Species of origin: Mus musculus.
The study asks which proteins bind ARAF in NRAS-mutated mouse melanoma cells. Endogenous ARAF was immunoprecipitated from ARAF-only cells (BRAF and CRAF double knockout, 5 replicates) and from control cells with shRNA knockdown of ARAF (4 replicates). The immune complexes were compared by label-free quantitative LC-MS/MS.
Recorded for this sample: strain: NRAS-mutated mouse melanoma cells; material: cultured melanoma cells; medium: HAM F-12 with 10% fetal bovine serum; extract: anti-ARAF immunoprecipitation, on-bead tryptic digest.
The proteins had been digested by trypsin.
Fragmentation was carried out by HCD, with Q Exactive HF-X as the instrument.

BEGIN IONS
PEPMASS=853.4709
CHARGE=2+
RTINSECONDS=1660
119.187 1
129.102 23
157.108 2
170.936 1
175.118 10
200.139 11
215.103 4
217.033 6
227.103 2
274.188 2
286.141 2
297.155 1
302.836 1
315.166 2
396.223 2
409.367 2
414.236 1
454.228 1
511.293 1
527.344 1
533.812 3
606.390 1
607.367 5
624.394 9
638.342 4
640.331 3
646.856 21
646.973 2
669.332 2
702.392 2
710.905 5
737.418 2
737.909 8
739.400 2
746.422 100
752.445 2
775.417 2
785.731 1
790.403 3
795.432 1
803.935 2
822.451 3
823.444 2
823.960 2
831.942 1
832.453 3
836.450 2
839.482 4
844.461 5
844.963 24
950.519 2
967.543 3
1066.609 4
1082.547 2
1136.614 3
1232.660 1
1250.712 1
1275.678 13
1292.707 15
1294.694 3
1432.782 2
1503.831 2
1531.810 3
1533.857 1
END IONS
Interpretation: VDAKPEVQSQPPRVR
Conf.: 0.99
PTMs: none; Chemical formula: C73H124N24O23; Precursor error: +0.1 ppm; Explained intensity: 81%; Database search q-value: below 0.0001; Protein: Ras GTPase-activating protein-binding protein 2 (G3bp2, P97379); Residues: 278-292; Precursor neutral mass: 1704.927 Da
Fragment assignments:
157.11,y(1)-H2O
175.12,y(1)
200.14,internal AK
215.10,b(2)
227.10,internal PE
274.19,y(2)
286.14,b(3)
315.17,internal DAK
396.22,b(4)-H2O
414.24,b(4)
454.23,internal PEVQ
511.29,b(5)
527.34,y(4)
533.81,y(9)²⁺
607.37,y(5)-NH3
624.39,y(5)
638.34,y(11)-NH3²⁺
640.33,b(6)
646.86,y(11)²⁺
702.39,y(12)-NH3²⁺
710.91,y(12)²⁺
737.42,y(13)-H2O²⁺
737.91,y(13)-NH3²⁺
739.40,b(7)
746.42,y(13)²⁺
752.45,y(6)
795.43,y(14)-NH3²⁺
803.94,y(14)²⁺
822.45,y(7)-NH3
839.48,y(7)
844.46,parent-H2O²⁺
844.96,parent-NH3²⁺
950.52,y(8)-NH3
967.54,y(8)
1066.61,y(9)
1082.55,b(10)
1275.68,y(11)-NH3
1292.71,y(11)
1503.83,a(14)
1531.81,b(14)